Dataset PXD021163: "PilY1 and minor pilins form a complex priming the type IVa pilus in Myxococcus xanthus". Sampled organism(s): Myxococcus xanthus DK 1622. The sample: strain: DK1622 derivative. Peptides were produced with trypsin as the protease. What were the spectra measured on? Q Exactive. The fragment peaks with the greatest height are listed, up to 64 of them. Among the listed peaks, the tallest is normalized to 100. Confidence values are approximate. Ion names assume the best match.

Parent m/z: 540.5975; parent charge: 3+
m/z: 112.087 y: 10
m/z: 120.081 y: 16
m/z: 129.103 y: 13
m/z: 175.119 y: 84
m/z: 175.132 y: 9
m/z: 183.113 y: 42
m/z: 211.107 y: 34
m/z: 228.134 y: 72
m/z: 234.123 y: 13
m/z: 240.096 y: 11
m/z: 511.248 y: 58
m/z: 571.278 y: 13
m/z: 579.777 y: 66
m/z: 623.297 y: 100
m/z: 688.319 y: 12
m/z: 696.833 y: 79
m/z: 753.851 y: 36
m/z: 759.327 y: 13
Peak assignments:
- 112.087: imm(R-NH3)
- 120.081: imm(F)
- 175.119: y1+
- 211.107: b2-NH3+
- 228.134: b2+
- 511.248: y8++
- 579.777: y9++
- 623.297: y10++
- 688.319: y11-NH3++
- 696.833: y11++
- 753.851: y12++
Top hit: LNFSHGTHEEHRR (0.99)
Theoretical neutral mass: 1618.7713 Da
Explained intensity: 83%
Bonds covered: 6 of 12
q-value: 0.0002
Observed mass: 1618.771 Da